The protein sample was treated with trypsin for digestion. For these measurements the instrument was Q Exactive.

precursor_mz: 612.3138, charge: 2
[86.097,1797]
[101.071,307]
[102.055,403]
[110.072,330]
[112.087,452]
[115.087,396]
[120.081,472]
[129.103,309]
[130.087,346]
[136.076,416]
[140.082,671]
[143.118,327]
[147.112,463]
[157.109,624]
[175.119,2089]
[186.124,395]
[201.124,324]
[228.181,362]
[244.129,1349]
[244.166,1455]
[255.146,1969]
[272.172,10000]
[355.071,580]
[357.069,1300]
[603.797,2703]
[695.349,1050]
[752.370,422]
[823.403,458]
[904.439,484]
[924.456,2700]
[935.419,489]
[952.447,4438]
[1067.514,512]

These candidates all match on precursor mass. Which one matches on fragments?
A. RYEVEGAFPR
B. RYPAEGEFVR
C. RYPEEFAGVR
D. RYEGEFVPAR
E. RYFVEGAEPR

Candidate E. The matched b and y ions number 5 for A, 3 for B, 3 for C, 3 for D and 8 for E.

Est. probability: 99%
Interpreted peaks: imm(E) = 102.055 | imm(R-NH3) = 112.087 | imm(F) = 120.081 | imm(Y) = 136.076 | y1-H2O = 157.109 | y1 = 175.119 | y2-NH3 = 255.146 | y2 = 272.172 | parent-NH3²⁺ = 603.797 | b5 = 695.349 | b6 = 752.370 | b7 = 823.403 | y8 = 904.439 | a8 = 924.456 | b8-NH3 = 935.419 | b8 = 952.447 | y9 = 1067.514